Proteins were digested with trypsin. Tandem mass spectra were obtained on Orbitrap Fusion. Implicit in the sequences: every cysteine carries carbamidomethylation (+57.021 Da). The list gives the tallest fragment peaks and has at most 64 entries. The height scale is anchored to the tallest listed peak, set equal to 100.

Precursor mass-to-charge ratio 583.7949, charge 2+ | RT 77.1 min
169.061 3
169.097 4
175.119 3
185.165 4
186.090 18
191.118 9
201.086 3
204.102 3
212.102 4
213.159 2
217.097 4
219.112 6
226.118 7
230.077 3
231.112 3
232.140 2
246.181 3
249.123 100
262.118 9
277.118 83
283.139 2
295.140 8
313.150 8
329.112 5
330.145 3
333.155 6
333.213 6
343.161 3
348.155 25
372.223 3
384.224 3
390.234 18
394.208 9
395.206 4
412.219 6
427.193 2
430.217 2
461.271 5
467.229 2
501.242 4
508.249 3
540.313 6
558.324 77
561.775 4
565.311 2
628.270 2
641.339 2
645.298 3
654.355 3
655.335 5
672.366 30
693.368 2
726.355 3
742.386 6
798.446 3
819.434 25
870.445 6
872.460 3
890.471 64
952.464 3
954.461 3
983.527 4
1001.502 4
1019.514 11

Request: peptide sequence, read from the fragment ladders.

The precursor's neutral mass is 1165.575 Da, given m/z 583.7949 and charge 2+.

y ions: C-terminus first, starting mass water plus a proton (19.018):
y2 246.181: +227.163 = a gap that fits K + V (order open)
y3 333.213: +87.032 = S
y4 390.234: +57.021 = G
y5 461.271: +71.037 = A
y6 558.324: +97.053 = P
y7 672.366: +114.042 = N
y8 819.434: +147.068 = F
y9 890.471: +71.037 = A
y10 1019.514: +129.043 = E
Taking the last y ion from MH+ leaves 147.07 = F

b series, reading in from the N-terminus, initial value a proton (1.007):
b2 277.118: +276.111 = a gap that fits E + F (order open)
b3 348.155: +71.037 = A

These steps get as far as FEAFNPAGS<227.163>, leaving the gaps open.

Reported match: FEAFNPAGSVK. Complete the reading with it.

- VK: calculated 227.163, observed 227.163
Its calculated mass is 1165.577 Da, and the precursor gives 1165.575.

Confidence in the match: 99%
Ions assigned: 169.097 = int PA, 191.118 = int AF-28, 201.086 = int EA, 212.102 = int NP, 219.112 = int AF, 226.118 = int PAG, 246.181 = y2, 249.123 = a2, 262.118 = int FN, 277.118 = b2, 283.139 = int NPA, 313.150 = int PAGS, 330.145 = b3-18, 333.155 = int AFN, 333.213 = y3, 348.155 = b3, 372.223 = y4-18, 390.234 = y4, 412.219 = int PAGSV, 461.271 = y5, 540.313 = y6-18, 558.324 = y6, 654.355 = y7-18, 655.335 = y7-17, 672.366 = y7, 819.434 = y8, 872.460 = y9-18, 890.471 = y9, 1001.502 = y10-18, 1019.514 = y10